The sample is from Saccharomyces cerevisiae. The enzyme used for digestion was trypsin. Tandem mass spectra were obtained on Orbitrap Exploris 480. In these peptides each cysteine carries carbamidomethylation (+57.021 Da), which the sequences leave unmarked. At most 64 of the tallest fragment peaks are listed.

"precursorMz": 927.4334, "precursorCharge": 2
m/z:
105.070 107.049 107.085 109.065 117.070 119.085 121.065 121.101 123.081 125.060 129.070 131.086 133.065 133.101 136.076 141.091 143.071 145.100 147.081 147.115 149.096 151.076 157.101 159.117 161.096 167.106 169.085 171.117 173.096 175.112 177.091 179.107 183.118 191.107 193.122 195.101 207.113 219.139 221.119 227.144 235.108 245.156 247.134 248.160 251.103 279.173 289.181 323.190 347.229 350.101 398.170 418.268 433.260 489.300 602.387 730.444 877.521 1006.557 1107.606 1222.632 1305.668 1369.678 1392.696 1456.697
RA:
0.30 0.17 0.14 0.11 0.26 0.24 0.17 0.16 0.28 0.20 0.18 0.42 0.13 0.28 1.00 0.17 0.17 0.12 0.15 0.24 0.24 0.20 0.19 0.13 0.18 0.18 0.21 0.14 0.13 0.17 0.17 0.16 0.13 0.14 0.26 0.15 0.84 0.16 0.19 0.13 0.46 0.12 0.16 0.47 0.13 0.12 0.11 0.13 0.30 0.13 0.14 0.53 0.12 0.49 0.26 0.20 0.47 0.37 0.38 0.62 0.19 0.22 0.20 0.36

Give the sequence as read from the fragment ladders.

The neutral mass is 1852.852 Da for the 2+ precursor at m/z 927.4334.

y series, read from the C-terminus, beginning at water plus a proton (19.018):
y1 147.115: +128.097 = K
y2 248.160: +101.045 = T
y3 347.229: +99.069 = V
y4 418.268: +71.039 = A
y5 489.300: +71.032 = A
y6 602.387: +113.087 = L/I
y7 730.444: +128.057 = Q
y8 877.521: +147.077 = F
y9 1006.557: +129.036 = E
y10 1107.606: +101.049 = T
y11 1222.632: +115.026 = D
y12 1369.678: +147.046 = M(+15.99)
y13 1456.697: +87.019 = S
Last y ion to MH+: 397.16 = a stretch that the mass alone does not identify

b series read N-terminus first; origin at a proton (1.007):
b2 235.108: +234.101 = a gap that could be A + Y, or F + S, or H + P
b3 398.170: +163.062 = Y

Putting the steps together: [234.101]YSM(ox)DTEFQLAAVTK. This is not a full sequence. L is written for L/I.

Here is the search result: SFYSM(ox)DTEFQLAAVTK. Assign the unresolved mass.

234.101 = SF (calculated 234.100)
Calculated mass 1852.855 Da; observed 1852.852 Da.

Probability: 99%
Fragment matches: [(147.115, "y(1)"), (248.160, "y(2)"), (347.229, "y(3)"), (418.268, "y(4)"), (489.300, "y(5)"), (602.387, "y(6)"), (730.444, "y(7)"), (877.521, "y(8)"), (1006.557, "y(9)"), (1107.606, "y(10)"), (1222.632, "y(11)"), (1369.678, "y(12)"), (1456.697, "y(13)"), (235.108, "b(2)"), (398.170, "b(3)"), (1305.668, "y(12)-CH4SO"), (1392.696, "y(13)-CH4SO"), (207.113, "a(2)"), (251.103, "int YS"), (350.101, "int SM(ox)D"), (136.076, "imm Y")]